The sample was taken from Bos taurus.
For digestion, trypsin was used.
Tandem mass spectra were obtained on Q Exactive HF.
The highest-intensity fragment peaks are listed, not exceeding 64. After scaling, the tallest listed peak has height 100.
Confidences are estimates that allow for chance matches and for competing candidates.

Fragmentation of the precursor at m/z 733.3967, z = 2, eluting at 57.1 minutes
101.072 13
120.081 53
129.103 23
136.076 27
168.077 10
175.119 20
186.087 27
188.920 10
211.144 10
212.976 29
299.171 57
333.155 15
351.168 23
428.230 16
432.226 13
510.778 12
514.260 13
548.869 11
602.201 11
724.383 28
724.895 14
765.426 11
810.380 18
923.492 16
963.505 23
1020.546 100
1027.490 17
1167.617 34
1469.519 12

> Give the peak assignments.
{"a1": 101.072, "Imm-F": 120.081, "Imm-Y": 136.076, "b2-18": 168.077, "y1": 175.119, "b2": 186.087, "b3": 299.171, "b4-18": 428.230, "y9^2": 510.778, "parent-18^2": 724.383, "y6": 765.426, "y8": 923.492, "b9": 963.505, "y9": 1020.546, "y10": 1167.617}

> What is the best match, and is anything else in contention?
QGIFPASYVQVTR
Posterior probability: 0.99
Alternative assignments: none found